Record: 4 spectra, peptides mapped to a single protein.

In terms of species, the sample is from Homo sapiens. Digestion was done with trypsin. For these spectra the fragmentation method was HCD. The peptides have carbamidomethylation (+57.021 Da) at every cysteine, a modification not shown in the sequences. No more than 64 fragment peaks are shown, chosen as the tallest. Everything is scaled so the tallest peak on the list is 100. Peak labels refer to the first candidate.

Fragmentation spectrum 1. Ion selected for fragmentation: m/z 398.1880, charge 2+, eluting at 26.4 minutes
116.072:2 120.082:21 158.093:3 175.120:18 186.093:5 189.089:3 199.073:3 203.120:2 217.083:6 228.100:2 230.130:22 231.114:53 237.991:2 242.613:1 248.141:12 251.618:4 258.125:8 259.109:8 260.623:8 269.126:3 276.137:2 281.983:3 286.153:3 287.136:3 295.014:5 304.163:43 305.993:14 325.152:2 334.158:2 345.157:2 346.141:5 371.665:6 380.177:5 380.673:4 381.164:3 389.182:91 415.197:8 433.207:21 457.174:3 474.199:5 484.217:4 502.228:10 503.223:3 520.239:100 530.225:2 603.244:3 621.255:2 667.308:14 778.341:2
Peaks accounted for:
y1+ +R 175.120
y2+ +E 304.163
y3+ +E 433.207
y4+ +S 520.239
y4++ 260.623
y5+ +F 667.308
y5++ 334.158
b2+ +QF 276.137
b5+ +SEE 621.255
y1-NH3+ 158.093
y2-H2O+ 286.153
y2-NH3+ 287.136
y3-H2O+ 415.197
y4-H2O+ 502.228
y4-H2O++ 251.618
y5-H2O++ 325.152
b2-H2O+ 258.125
b2-NH3+ 259.109
b3-H2O+ 345.157
b3-NH3+ 346.141
b4-H2O+ 474.199
b5-H2O+ 603.244
a2+ 248.141
parent-H2O++ 389.182
internal-SE-CO 189.089
internal-SE-H2O 199.073
internal-SE 217.083
imm(F) 120.082
Match: QFSEER
Chance of being right: 0.99
Other candidates: none

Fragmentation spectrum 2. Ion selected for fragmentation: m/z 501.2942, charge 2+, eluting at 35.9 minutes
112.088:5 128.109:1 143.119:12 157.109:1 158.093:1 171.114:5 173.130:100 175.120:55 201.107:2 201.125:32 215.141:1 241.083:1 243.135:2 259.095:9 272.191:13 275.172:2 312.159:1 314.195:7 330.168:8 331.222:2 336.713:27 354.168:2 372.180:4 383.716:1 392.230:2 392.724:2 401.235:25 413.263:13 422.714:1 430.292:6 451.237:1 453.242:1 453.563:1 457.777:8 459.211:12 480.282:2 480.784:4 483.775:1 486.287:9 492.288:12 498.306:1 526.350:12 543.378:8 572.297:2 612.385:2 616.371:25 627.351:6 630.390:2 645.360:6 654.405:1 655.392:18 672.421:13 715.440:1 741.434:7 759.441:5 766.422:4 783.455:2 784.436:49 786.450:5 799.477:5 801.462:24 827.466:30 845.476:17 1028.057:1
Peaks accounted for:
y1+ +R 175.120
y2+ +R 331.222
y3+ +V 430.292
y4+ +I 543.378
y4++ 272.191
y5+ +E 672.421
y5++ 336.713
y6+ +E 801.462
y6++ 401.235
y7++ +I 457.777
b2+ +SI 201.125
b3+ +E 330.168
b4+ +E 459.211
b5+ +I 572.297
b7+ +VR 827.466
y1-H2O+ 157.109
y1-NH3+ 158.093
y2-NH3+ 314.195
y3-NH3+ 413.263
y4-NH3+ 526.350
y5-H2O+ 654.405
y5-NH3+ 655.392
y6-H2O+ 783.455
y6-NH3+ 784.436
y6-H2O++ 392.230
y6-NH3++ 392.724
b3-H2O+ 312.159
a2+ 173.130
a7+ 799.477
parent-H2O++ 492.288
internal-IE-CO 215.141
internal-EE-H2O 241.083
internal-IE 243.135
internal-EE 259.095
internal-IEE-H2O 354.168
internal-IEE 372.180
internal-EIVR 498.306
imm(R-NH3) 112.088
Match: SIEEIVRR
Chance of being right: 0.99
Other candidates: none

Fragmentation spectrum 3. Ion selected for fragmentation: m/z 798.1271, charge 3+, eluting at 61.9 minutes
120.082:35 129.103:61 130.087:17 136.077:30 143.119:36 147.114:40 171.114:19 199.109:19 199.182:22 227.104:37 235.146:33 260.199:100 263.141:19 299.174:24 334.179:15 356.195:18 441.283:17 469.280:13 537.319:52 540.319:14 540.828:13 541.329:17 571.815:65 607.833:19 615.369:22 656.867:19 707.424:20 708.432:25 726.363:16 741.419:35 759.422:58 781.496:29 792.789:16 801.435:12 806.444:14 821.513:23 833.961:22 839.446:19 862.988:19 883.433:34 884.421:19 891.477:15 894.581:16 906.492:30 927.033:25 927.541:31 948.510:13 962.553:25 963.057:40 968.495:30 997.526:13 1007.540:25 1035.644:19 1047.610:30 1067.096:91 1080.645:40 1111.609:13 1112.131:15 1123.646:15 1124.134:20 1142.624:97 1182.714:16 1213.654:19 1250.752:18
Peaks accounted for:
y1+ +K 147.114
y2+ +I 260.199
y10+ 1142.624
y10++ 571.815
y11+ +A 1213.654
y12++ +V 656.867
y15++ +IAD 806.444
y16++ +L 862.988
y17++ +K 927.033
y18++ +A 962.553
y20++ +GL 1047.610
b2+ +GI 171.114
b3+ +Q 299.174
b4+ +G 356.195
b5+ +L 469.280
b6+ +A 540.319
b8+ +KL 781.496
b9+ +I 894.581
b11+ +AD 1080.645
b11++ 540.828
b13+ +VA 1250.752
b21++ 1067.096
b22++ +I 1123.646
y1-H2O+ 129.103
y1-NH3+ 130.087
a2+ 143.119
a5+ 441.283
b11++ M+1 541.329
y17++ M+1 927.541
y18++ M+1 963.057
Match: GIQGLAKLIADVAPSAIRENDIK
Chance of being right: 0.99
Other candidates: none

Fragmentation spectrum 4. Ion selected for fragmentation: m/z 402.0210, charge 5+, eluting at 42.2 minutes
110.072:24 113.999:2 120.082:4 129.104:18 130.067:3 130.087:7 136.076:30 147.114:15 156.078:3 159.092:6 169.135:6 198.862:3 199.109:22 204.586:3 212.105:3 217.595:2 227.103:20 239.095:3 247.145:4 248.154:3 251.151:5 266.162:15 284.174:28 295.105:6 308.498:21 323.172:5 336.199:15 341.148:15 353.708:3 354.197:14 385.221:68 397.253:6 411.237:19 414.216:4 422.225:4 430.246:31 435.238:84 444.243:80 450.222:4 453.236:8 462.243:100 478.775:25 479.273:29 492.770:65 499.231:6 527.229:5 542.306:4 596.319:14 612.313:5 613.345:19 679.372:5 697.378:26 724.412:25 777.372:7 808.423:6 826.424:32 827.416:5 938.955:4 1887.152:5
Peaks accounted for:
y1+ +K 147.114
y2+ +H 284.174
y3+ +L 397.253
y5+ +NW 697.378
y6+ +E 826.424
y7++ +P 462.243
y7+++ 308.498
b3+ +RLD 385.221
b5+ +PN 596.319
b6+ +K 724.412
b7++ +Y 444.243
b8++ +P 492.770
b9++ +V 542.306
y1-H2O+ 129.104
y1-NH3+ 130.087
y2-H2O+ 266.162
y6-H2O+ 808.423
y7-H2O++ 453.236
b6-H2O++ 353.708
b6-NH3++ 354.197
b7-H2O++ 435.238
internal-PE-CO 199.109
internal-PN 212.105
internal-PE 227.103
internal-LH 251.151
internal-PEN 341.148
internal-NWL 414.216
internal-PENW 527.229
internal-PENWLH 777.372
imm(H) 110.072
imm(Y) 136.076
imm(W) 159.092
Match: RLDPNKYPVPENWLHK
Chance of being right: 0.99
Other candidates: none

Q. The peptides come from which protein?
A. Flap endonuclease 1 (FEN1, P39748).

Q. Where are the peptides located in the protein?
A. GIQGLAKLIADVAPSAIRENDIK (2-24), SIEEIVRR (255-262), RLDPNKYPVPENWLHK (262-277), QFSEER (315-320).

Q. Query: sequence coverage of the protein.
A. Coverage = 52/380 residues = 14%.